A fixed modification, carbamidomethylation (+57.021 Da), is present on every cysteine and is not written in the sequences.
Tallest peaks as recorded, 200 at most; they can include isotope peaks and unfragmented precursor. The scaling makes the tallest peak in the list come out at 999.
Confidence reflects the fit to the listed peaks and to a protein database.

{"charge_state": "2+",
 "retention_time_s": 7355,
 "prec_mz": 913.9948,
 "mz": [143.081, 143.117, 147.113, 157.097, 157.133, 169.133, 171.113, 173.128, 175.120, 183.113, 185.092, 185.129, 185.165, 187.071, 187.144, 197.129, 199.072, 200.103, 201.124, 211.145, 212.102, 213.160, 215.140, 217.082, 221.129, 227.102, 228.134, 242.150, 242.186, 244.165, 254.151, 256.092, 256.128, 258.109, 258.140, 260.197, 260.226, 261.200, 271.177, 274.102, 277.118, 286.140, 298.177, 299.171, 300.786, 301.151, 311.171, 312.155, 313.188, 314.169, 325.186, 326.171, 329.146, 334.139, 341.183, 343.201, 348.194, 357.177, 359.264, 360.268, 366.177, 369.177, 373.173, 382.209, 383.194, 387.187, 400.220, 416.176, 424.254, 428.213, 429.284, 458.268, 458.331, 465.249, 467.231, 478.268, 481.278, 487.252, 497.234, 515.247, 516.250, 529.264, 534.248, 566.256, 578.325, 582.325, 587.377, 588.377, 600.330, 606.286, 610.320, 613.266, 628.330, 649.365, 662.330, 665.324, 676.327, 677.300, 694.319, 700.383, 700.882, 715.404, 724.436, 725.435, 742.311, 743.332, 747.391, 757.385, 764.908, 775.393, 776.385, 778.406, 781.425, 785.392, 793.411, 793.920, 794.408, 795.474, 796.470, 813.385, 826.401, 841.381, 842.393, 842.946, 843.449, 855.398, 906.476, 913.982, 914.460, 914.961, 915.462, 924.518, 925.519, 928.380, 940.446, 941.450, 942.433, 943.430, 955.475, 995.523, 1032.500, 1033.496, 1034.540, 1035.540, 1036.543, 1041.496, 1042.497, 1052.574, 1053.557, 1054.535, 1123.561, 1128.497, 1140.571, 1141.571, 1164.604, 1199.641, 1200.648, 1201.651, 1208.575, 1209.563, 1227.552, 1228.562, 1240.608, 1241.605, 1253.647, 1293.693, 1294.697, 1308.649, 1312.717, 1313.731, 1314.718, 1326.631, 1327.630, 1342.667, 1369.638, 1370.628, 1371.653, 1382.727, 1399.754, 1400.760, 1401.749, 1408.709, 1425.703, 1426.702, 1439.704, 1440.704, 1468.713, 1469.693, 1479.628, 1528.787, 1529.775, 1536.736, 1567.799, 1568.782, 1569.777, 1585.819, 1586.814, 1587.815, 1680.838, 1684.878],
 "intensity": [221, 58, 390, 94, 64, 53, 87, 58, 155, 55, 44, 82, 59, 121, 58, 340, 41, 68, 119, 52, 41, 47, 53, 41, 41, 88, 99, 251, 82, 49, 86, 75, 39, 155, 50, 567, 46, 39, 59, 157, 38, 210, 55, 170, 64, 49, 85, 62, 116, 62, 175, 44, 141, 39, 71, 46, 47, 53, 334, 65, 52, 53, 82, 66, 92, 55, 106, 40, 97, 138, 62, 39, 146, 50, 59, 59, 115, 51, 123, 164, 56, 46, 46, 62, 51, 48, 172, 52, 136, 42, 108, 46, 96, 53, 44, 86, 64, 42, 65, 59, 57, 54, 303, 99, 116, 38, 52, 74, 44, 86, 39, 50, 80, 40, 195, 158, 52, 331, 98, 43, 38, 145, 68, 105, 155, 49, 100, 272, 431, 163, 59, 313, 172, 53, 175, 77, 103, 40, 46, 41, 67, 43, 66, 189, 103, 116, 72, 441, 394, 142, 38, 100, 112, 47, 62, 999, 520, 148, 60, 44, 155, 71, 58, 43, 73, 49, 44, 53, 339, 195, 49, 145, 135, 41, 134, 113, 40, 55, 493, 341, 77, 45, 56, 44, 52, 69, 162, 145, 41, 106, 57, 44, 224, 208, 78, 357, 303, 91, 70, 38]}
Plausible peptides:
#1 AAVGESLFQEAHEVVLK (prob. 0.90)
Mass error: +9.6 ppm
Backbone bonds with an ion: 15 of 16
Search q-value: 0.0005
Protein: glutathione transferase (Gstt3, A0A8I6GKZ0)
Residues: 257-273
Protein's organism: Rattus norvegicus
Specificity: one end was not made by the enzyme
Annotation:
ion	m/z
y1	147.113
y2	260.197
y3	359.264
y4	458.331
y5	587.377
y6	724.436
y7	795.474
y8	924.518
y9	1052.574
y10	1199.641
y10(2+)	600.330
y11	1312.717
y12	1399.754
y12(2+)	700.383
y13	1528.787
y13(2+)	764.908
y14	1585.819
y14(2+)	793.411
y15	1684.878
y15(2+)	842.946
b2	143.081
b3	242.150
b4	299.171
b5	428.213
b6	515.247
b7	628.330
b8	775.393
b10	1032.500
b12	1240.608
b13	1369.638
b14	1468.713
b16	1680.838
y2-H2O	242.186
y9-NH3	1035.540
y12-NH3	1382.727
y14-NH3	1568.782
b6-H2O	497.234
b7-H2O	610.320
b8-H2O	757.385
b13-H2O(2+)	676.327
a4	271.177
a5	400.220
a6	487.252
a14	1440.704
prec(2+)	913.982
internal-AV-CO	143.117
internal-VG	157.097
internal-AV	171.113
internal-SL-CO	173.128
internal-SL-H2O	183.113
internal-VL-CO	185.165
internal-GE	187.071
internal-ES-H2O	199.072
internal-SL	201.124
internal-VL	213.160
internal-ES	217.082
internal-AVG	228.134
internal-GES-H2O	256.092
internal-QE	258.109
internal-GES	274.102
internal-VGE	286.140
internal-QEA	329.146
internal-SLF	348.194
internal-AVGE	357.177
internal-HEV	366.177
internal-VGES	373.173
internal-GESL	387.187
internal-HEVV	465.249
y2 M+1	261.200
y3 M+1	360.268
b6 M+1	516.250
y5 M+1	588.377
y12(2+) M+1	700.882
y6 M+1	725.435
y7 M+1	796.470
y15(2+) M+1	843.449
y8 M+1	925.519
b10 M+1	1033.496
y9-NH3 M+1	1036.543
y10 M+1	1200.648
y10 M+2	1201.651
b12 M+1	1241.605
y11 M+1	1313.731
y12 M+1	1400.760
y14-NH3 M+1	1569.777
y14 M+1	1586.814
y14 M+2	1587.815

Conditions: The sample material stems from Rattus norvegicus. Cleaved with trypsin. Instrument: Q Exactive; fragmentation: HCD.